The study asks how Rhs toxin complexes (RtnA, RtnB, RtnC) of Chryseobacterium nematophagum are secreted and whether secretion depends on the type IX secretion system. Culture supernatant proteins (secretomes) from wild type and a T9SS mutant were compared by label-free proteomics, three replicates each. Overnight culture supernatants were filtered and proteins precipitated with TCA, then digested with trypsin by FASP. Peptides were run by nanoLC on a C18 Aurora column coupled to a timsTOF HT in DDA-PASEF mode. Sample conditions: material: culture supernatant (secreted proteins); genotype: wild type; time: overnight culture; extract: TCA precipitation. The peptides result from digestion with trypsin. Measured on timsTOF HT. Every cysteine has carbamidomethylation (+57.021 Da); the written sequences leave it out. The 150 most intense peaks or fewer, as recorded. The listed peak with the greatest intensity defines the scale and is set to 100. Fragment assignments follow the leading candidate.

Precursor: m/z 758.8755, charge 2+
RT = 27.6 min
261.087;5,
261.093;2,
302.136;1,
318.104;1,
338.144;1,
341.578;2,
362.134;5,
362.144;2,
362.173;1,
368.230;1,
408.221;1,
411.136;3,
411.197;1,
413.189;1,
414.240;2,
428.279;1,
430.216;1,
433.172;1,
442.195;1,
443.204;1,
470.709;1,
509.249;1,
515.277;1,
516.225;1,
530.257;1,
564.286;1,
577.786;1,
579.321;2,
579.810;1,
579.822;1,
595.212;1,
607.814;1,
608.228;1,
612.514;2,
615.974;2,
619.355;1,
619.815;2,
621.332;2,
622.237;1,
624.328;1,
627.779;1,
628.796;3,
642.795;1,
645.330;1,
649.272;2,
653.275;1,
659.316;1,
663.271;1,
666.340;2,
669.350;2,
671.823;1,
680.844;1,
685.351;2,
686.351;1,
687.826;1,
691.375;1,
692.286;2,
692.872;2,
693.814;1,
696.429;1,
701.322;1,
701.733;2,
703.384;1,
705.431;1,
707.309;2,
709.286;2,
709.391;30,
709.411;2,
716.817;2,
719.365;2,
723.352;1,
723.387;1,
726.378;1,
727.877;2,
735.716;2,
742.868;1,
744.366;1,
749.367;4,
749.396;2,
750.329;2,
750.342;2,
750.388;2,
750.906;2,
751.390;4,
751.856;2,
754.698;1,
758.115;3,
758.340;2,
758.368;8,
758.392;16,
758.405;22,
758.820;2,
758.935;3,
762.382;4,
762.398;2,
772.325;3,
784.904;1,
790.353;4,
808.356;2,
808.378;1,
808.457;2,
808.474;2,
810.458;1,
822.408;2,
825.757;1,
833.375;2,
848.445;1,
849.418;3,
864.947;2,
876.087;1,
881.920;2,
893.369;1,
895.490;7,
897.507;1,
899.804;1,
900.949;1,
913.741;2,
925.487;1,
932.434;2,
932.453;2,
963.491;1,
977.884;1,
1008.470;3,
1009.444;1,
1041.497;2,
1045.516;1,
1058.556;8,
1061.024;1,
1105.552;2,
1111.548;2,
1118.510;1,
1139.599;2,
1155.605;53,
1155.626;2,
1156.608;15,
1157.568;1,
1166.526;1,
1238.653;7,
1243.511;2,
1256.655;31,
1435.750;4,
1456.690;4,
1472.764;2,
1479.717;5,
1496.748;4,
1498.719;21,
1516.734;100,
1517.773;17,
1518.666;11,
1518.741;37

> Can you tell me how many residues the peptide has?
The peptide has 13 residues.

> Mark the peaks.
y6 709.391
y7 +V 808.457
y8 +S 895.490
y9 +Y 1058.556
y10 +P 1155.605
y11 +T 1256.655
b2 +ME 261.093
b3 +T 362.134
b6 +PYS 709.286
b7 +V 808.356
y6-H2O 691.375
y11-H2O 1238.653
b7-H2O 790.353
precursor 1516.734
int TPY 362.173
y10 M+1 1156.608

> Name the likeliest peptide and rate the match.
* METPYSVPSSYKK - high, 99%